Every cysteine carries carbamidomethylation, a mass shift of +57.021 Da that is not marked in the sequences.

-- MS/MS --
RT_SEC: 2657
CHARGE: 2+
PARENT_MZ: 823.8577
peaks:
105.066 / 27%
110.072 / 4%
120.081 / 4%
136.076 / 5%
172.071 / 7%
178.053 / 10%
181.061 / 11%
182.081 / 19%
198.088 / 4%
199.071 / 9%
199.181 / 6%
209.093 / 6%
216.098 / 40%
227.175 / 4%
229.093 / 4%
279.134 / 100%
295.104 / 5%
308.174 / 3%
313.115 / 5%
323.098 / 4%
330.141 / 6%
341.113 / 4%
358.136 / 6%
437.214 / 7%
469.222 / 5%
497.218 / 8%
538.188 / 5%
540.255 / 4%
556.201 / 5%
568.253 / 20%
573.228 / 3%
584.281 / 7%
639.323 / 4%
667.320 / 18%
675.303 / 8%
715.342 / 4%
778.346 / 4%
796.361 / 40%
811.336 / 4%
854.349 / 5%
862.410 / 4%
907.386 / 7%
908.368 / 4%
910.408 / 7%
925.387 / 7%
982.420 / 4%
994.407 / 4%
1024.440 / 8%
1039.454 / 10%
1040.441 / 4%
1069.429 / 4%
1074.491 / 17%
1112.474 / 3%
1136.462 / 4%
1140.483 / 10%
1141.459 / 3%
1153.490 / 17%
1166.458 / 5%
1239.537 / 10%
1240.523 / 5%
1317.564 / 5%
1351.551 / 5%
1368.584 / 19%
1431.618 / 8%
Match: SQNGGEPDFHAVEPY (confidence 99%)
Calculated mass: 1645.7009 Da | Error: -0.0 ppm | Explained intensity: 57% | Protein match: Signal transducer and activator of transcription 1-alpha/beta (STAT1, P42224) | Species: Homo sapiens | Observed mass: 1645.701 Da | Termini: one end was not made by the enzyme | Stretches of unproven order: S1-Q2, G4-E6, P7-D8, A11-V12
Interpreted peaks:
mz,ion
182.08,y1
279.13,y2
715.34,y6
862.41,y7
1074.49,y9
1317.56,y12
1431.62,y13
216.10,b2
330.14,b3
573.23,b6
1069.43,b10
1239.54,b12
1368.58,b13
198.09,b2-H2O
199.07,b2-NH3
313.12,b3-NH3
556.20,b6-NH3
1351.55,b13-NH3
172.07,NG internal
229.09,NGG internal
308.17,HAV internal
358.14,NGGE internal
437.21,HAVE internal
497.22,PDFH internal
568.25,PDFHA internal
667.32,PDFHAV internal
110.07,H immonium
120.08,F immonium
136.08,Y immonium

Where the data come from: Proteolytic enzyme: trypsin. The measurements used Q Exactive as the mass spectrometer and HCD for fragmentation.